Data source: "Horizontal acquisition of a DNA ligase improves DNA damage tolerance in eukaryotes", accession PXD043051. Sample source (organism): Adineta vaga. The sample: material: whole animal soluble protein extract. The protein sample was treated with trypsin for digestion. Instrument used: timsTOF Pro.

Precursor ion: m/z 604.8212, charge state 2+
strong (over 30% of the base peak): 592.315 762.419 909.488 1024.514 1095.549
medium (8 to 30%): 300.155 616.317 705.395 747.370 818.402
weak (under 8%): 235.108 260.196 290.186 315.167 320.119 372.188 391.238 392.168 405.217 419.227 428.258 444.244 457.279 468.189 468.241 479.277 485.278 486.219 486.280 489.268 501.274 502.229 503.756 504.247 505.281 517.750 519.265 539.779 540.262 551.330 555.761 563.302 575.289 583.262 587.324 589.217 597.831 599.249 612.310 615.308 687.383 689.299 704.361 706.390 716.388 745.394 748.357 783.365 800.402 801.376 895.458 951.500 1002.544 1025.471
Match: IADFGLSNIMK
Reliability: 99%
Modifications: none; Elemental formula: C54H89N13O16S; Explained intensity: 69%; Backbone bonds with an ion: 8 of 10; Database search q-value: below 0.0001; Stretches of unproven order: I9-K11
Assigned peaks:
- y3 +IMK, 391.24
- y4 +N, 505.28
- y5 +S, 592.32
- y6 +L, 705.40
- y7 +G, 762.42
- y8 +F, 909.49
- y9 +D, 1024.51
- y10 +A, 1095.55
- b3 +IAD, 300.16
- b5 +FG, 504.25
- b7 +LS, 704.36
- b8 +N, 818.40
- y5-NH3, 575.29
- y6-H2O, 687.38
- y7-NH3, 745.39
- y9-H2O 2+, 503.76
- b8-H2O, 800.40
- b8-NH3, 801.38
- int(LSN), 315.17
- int(GLSN), 372.19
- int(FGLS), 405.22